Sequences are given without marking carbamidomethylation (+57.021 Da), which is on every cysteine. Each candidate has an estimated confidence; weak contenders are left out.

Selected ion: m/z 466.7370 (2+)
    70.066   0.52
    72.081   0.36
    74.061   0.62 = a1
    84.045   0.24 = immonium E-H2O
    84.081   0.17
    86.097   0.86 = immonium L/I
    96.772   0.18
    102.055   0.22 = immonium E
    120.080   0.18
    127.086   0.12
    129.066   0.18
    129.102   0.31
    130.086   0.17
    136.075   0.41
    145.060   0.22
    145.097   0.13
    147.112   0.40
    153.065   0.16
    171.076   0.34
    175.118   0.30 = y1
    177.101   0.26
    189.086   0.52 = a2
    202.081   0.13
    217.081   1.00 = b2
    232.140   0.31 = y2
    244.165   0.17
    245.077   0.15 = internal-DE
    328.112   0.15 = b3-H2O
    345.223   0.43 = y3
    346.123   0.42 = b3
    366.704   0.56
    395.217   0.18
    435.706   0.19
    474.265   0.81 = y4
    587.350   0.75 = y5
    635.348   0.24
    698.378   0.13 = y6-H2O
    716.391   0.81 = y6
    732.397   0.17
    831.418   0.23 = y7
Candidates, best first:
#1 TDELEIGR (prob. 99%)
Modifications: none; Monoisotopic mass: 931.4611 Da; Matched intensity: 58%; Bonds covered: 7 of 7; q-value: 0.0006; Measured neutral mass: 931.459 Da

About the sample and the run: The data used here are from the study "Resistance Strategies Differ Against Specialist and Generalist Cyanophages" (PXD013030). Sample details: organism: Synechococcus; treatment: cyanophage infection. Proteins were digested with trypsin. Recorded with HCD fragmentation (instrument: Q Exactive).